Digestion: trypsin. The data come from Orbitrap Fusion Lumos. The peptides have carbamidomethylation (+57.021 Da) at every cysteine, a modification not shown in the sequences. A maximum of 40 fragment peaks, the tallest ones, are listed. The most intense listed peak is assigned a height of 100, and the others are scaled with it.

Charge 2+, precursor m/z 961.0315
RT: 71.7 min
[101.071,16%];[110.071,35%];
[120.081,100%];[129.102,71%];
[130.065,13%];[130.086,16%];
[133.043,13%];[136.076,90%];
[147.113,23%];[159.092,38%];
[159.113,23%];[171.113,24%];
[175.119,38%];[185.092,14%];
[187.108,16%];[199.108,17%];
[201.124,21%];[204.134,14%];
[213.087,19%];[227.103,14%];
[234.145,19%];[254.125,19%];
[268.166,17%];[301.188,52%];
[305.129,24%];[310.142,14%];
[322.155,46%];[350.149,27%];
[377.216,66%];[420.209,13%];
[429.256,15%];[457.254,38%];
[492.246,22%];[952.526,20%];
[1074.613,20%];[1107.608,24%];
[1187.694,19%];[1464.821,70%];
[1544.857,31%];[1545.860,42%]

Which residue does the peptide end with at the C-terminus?
Arginine, R.

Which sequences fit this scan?
SVNRPFLFLILEDTTR
Certainty: very high

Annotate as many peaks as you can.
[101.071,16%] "?";[110.071,35%] "?";
[120.081,100%] "Imm-F";[129.102,71%] "?";
[130.065,13%] "?";[130.086,16%] "?";
[133.043,13%] "?";[136.076,90%] "?";
[147.113,23%] "?";[159.092,38%] "?";
[159.113,23%] "a2+";[171.113,24%] "?";
[175.119,38%] "y1+";[185.092,14%] "?";
[187.108,16%] "b2+";[199.108,17%] "?";
[201.124,21%] "?";[204.134,14%] "?";
[213.087,19%] "?";[227.103,14%] "?";
[234.145,19%] "?";[254.125,19%] "?";
[268.166,17%] "?";[301.188,52%] "?";
[305.129,24%] "?";[310.142,14%] "?";
[322.155,46%] "?";[350.149,27%] "?";
[377.216,66%] "y3+";[420.209,13%] "?";
[429.256,15%] "a4+";[457.254,38%] "b4+";
[492.246,22%] "y4+";[952.526,20%] "p-NH3++";
[1074.613,20%] "b9+";[1107.608,24%] "y9+";
[1187.694,19%] "b10+";[1464.821,70%] "y12+";
[1544.857,31%] "b13+";[1545.860,42%] "b13+ M+1"

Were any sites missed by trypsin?
None.

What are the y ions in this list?
y1, y3, y4, y9 and y12.

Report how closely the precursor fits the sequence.
The error is +0.8 ppm, given a calculated m/z of 961.0307.